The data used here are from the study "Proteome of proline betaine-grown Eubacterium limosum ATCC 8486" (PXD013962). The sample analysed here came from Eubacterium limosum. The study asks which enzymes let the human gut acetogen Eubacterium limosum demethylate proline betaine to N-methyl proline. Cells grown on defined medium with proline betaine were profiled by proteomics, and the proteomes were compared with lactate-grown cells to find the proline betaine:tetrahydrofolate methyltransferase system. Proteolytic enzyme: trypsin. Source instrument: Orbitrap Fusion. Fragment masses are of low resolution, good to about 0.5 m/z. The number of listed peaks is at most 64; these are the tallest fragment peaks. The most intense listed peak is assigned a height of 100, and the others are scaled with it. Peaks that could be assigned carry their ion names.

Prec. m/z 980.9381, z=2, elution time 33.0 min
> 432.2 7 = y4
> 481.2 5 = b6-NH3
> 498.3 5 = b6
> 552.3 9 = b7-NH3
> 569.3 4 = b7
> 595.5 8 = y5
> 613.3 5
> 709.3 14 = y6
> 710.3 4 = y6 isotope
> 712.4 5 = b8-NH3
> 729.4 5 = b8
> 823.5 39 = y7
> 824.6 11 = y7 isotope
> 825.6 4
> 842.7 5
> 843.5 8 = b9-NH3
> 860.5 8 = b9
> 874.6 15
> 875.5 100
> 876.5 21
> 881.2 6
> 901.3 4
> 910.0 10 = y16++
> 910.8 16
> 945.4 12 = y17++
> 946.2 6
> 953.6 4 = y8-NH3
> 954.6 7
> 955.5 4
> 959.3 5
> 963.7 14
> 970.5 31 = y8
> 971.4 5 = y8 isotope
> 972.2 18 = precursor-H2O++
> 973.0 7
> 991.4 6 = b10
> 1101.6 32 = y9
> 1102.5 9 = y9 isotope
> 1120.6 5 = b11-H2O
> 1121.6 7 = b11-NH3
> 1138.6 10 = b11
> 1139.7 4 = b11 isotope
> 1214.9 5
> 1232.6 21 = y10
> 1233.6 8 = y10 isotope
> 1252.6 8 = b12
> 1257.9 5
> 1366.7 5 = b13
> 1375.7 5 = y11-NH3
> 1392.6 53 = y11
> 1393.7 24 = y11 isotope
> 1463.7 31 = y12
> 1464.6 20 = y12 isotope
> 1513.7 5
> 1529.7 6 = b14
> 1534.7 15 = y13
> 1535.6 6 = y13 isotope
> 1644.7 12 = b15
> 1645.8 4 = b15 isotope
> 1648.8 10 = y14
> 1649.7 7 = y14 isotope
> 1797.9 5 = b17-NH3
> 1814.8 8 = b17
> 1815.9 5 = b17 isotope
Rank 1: AAGLNAAC(cam)MMFNNYDGLK
How sure: near certain
Competing matches: none
PTMs: carbamidomethylation on C8 | Molecular formula: C83H129N23O26S3 | Calculated monoisotopic mass: 1959.8641 Da | Error: -1.3 ppm | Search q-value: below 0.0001 | Neutral mass: 1959.862 Da | Residues the ladder does not order: G3-L4, G16-L17